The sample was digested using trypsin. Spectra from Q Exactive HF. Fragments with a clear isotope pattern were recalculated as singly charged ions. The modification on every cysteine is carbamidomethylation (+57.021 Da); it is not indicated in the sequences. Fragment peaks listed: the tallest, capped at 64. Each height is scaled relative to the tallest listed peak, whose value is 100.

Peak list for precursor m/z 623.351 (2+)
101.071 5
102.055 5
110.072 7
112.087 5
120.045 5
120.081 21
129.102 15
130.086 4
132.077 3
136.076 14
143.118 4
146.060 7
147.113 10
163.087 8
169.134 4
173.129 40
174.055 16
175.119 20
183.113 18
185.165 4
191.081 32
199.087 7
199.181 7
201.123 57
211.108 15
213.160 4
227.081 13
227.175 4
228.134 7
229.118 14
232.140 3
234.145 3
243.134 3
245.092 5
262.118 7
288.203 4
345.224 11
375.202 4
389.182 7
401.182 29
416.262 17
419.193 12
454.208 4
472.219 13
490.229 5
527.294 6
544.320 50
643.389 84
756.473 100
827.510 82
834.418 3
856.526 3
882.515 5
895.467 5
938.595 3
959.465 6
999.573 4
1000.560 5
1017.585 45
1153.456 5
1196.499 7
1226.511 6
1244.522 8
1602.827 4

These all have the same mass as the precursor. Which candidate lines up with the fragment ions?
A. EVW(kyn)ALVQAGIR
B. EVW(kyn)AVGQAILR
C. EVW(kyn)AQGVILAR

Candidate A, EVW(kyn)ALVQAGIR.

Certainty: good
Annotation: imm Q = 101.071, a1 = 102.055, imm R-NH3 = 112.087, y1 = 175.119, int. LV-CO = 185.165, a2 = 201.123, b2-H2O = 211.108, int. LV = 213.160, int. VQ = 228.134, b2 = 229.118, int. W(kyn)A = 262.118, y2 = 288.203, y3 = 345.224, int. W(kyn)AL = 375.202, b3-H2O = 401.182, y4 = 416.262, b3 = 419.193, b4-H2O = 472.219, b4 = 490.229, y5-NH3 = 527.294, y5 = 544.320, y6 = 643.389, y7 = 756.473, y8 = 827.510, y9-NH3 = 1000.560, y9 = 1017.585